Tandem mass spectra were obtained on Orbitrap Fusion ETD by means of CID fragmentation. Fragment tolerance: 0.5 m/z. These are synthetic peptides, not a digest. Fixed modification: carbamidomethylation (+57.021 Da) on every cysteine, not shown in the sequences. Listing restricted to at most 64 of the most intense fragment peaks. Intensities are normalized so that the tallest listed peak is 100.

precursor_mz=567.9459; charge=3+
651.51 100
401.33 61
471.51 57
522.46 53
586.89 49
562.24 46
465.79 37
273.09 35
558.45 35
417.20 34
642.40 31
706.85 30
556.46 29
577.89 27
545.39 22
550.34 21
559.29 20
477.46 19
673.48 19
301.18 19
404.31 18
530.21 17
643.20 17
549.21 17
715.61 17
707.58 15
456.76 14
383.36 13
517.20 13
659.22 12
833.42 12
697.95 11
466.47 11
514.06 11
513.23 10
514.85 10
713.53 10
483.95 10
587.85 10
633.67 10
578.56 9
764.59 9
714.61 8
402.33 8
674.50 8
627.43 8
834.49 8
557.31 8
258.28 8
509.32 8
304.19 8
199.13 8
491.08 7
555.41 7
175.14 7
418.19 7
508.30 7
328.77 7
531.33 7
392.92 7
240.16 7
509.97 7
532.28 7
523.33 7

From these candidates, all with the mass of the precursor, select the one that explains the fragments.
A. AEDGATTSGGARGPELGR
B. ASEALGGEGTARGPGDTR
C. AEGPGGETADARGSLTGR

B
b and y ions with a match: 5 for A, 13 for B and 6 for C.

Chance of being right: 90%
Labelled peaks: 175.14 (y1 +R), 545.39 (y5), 273.09 (y5++), 465.79 (y9++), 764.59 (b17++), 258.28 (y2-H2O), 562.24 (prec-H2O+++)